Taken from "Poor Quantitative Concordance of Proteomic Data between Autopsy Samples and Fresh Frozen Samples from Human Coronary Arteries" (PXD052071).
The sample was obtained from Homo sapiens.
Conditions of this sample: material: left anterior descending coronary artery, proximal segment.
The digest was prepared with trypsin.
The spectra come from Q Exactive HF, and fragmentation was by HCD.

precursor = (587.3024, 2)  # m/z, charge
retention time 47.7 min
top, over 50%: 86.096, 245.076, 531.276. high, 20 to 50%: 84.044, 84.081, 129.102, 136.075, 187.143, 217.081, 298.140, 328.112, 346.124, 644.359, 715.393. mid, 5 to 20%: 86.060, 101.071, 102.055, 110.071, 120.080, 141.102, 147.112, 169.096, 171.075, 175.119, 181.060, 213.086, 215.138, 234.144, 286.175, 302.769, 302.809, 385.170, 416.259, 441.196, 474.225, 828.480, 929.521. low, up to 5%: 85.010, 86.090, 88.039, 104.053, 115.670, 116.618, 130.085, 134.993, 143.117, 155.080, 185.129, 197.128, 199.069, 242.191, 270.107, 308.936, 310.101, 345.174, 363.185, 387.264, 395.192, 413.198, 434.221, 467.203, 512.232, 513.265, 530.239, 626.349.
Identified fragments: immonium L/I at 86.10 | y5 at 531.28 | b2 at 245.08 | a2 at 217.08 | y7 at 715.39 | b3-H2O at 328.11 | int. TL-CO at 187.14 | immonium E-H2O at 84.04 | y6 at 644.36 | immonium K-NH3 at 84.08 | b3 at 346.12 | int. PAE at 298.14 | y1-H2O at 129.10 | y8 at 828.48 | immonium E at 102.06 | y2 at 234.14 | y9 at 929.52 | y1 at 147.11 | int. TL at 215.14 | int. PA at 169.10 | int. TLA at 286.18 | int. PAES at 385.17 | b4-H2O at 441.20 | int. PA-CO at 141.10 | y5-H2O at 513.27 | y6-H2O at 626.35 | y3-H2O at 345.17 | y4 at 434.22 | a1 at 88.04 | y1-NH3 at 130.09 | b5-H2O at 512.23 | int. LA at 185.13 | int. TL-H2O at 197.13 | y3 at 363.19 | b5 at 530.24
Proposed peptides:
- N(deam)ETLALPAESK: 99%
Modified residues: deamidation on N1
Molecular formula: C50H84N12O20
Calculated monoisotopic mass: 1172.5925 Da
Precursor error: -1.9 ppm
Share of listed intensity explained: 79%
Species: Homo sapiens
Measured neutral mass: 1172.590 Da
Order not shown by the fragments: N1-E2